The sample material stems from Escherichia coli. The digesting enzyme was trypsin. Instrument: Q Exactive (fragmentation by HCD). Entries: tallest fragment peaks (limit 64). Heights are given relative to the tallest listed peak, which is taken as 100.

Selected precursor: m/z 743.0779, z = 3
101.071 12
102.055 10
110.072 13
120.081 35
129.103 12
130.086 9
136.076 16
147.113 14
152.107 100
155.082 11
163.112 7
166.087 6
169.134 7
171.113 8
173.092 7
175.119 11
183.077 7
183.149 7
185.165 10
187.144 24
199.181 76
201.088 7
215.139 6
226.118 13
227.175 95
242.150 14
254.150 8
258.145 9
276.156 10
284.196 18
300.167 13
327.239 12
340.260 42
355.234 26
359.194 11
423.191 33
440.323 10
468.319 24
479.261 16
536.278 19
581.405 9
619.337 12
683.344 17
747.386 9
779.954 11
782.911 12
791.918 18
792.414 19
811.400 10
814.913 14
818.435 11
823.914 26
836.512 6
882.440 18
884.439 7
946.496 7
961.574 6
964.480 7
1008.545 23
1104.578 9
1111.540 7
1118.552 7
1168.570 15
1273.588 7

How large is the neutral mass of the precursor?
The calculation (m/z − 1.00728) × 3 returns 2226.212 Da.

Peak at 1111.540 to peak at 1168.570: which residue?
The spacing of 57.030 matches glycine (G), whose residue mass is 57.021.

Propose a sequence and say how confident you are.
IILLGAPGAGK(cr)GTQAQFIM(ox)EK, 99%

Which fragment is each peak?
101.071 imm. Q; 102.055 imm. E; 120.081 imm. F; 129.103 y1-18; 130.086 y1-17; 147.113 y1; 155.082 internal PG; 171.113 internal LG; 199.181 a2; 226.118 internal GAP; 227.175 b2; 242.150 internal LGA; 254.150 internal GK(cr); 258.145 y2-18; 276.156 y2; 284.196 internal LLG; 340.260 b3; 355.234 internal LLGA; 359.194 y3-64; 423.191 y3; 479.261 internal PGAGK(cr); 536.278 y4; 581.405 b6; 683.344 y5; 791.918 y15-64^2+; 792.414 y15-64^2+ isotope; 811.400 y6; 814.913 y15-18^2+; 823.914 y15^2+; 882.440 y7; 946.496 y8-64; 1111.540 y9; 1168.570 y10